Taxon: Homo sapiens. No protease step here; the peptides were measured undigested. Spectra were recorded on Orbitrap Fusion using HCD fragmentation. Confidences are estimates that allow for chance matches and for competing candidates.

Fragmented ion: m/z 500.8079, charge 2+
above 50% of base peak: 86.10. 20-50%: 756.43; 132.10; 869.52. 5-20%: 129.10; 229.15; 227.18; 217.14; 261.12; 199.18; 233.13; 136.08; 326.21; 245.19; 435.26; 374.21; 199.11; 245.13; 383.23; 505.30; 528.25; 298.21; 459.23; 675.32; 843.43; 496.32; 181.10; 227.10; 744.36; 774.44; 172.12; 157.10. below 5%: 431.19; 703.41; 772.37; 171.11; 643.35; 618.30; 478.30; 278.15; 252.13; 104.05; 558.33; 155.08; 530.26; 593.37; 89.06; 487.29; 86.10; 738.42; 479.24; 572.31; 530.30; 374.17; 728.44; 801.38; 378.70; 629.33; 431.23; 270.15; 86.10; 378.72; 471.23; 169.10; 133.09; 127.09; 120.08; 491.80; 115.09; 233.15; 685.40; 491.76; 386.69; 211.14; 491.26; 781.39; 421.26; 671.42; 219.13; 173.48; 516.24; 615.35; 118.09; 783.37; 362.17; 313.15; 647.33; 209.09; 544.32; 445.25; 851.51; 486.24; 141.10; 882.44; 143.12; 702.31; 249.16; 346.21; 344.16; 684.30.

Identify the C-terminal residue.
Leucine or isoleucine (L/I)

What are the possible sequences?
#1 LLAPTPYII, probability 0.99

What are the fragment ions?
[(86.10, "immonium L/I"), (132.10, "y1"), (136.08, "immonium Y"), (141.10, "int. AP-CO"), (169.10, "int. AP"), (171.11, "int. PT-CO"), (181.10, "int. PT-H2O"), (199.11, "int. PT"), (199.18, "a2"), (227.18, "b2"), (233.13, "int. PY-CO"), (245.19, "y2"), (252.13, "int. APT-H2O"), (261.12, "int. PY"), (270.15, "int. APT"), (298.21, "b3"), (344.16, "int. TPY-H2O"), (362.17, "int. TPY"), (374.21, "int. PYI"), (383.23, "int. LAPT"), (459.23, "int. PTPY"), (478.30, "b5-H2O"), (487.29, "y4-H2O"), (491.80, "parent-H2O++"), (496.32, "b5"), (505.30, "y4"), (572.31, "int. PTPYI"), (593.37, "b6"), (685.40, "y6-H2O"), (703.41, "y6"), (728.44, "a7"), (738.42, "b7-H2O"), (756.43, "b7"), (774.44, "y7"), (851.51, "b8-H2O"), (869.52, "b8")]

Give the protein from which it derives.
MAP kinase-activating death domain protein (MADD, Q8WXG6), residues 367 to 375.